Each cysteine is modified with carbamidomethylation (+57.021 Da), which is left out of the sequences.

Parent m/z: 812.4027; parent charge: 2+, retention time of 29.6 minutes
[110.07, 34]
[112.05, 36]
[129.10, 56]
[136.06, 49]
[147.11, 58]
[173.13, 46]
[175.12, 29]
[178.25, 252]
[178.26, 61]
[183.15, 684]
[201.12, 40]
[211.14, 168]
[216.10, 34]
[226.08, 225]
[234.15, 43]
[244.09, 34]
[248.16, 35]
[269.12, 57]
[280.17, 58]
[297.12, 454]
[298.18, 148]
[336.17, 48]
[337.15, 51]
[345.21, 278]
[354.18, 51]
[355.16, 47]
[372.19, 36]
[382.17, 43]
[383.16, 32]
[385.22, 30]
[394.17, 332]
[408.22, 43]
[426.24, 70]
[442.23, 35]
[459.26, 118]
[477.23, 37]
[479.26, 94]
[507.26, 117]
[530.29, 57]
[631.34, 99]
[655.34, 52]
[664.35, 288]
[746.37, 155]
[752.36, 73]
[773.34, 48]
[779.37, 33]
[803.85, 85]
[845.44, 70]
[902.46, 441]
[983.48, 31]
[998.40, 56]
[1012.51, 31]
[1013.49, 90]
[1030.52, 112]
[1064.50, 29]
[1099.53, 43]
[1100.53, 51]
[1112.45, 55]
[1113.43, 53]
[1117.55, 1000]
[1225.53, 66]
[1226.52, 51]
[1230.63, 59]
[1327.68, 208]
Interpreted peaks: {"y1-H2O": 129.10, "y1": 147.11, "int IS-CO": 173.13, "int PI-CO": 183.15, "int IS": 201.12, "int PI": 211.14, "int SQ": 216.10, "b3": 226.08, "y2": 248.16, "a4": 269.12, "int PIS-H2O": 280.17, "b4": 297.12, "int PIS": 298.18, "y3": 345.21, "int SQGV": 372.19, "b5": 394.17, "int PISQ": 426.24, "y4-NH3": 442.23, "y4": 459.26, "a6": 479.26, "b6": 507.26, "y5": 530.29, "y6": 631.34, "y13-H2O²⁺": 655.34, "y13²⁺": 664.35, "y7": 746.37, "b9": 779.37, "y8": 845.44, "y9": 902.46, "y10-H2O": 1012.51, "y10-NH3": 1013.49, "y10": 1030.52, "y11-H2O": 1099.53, "y11-NH3": 1100.53, "y11": 1117.55, "y12": 1230.63, "y13": 1327.68}
ID: AN(-17.03)GAPISQGVDTANPTK (confidence 70%)
Measured neutral mass: 1622.791 Da

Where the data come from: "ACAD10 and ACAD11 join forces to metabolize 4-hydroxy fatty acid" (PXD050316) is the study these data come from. The sample was sourced from Homo sapiens. The sample: material: cell lysate affinity pull-down; extract: anti-HA pull-down. Digestion of the proteins employed trypsin. The peptide ions were fragmented by HCD; the mass spectrometer was Orbitrap Fusion Lumos.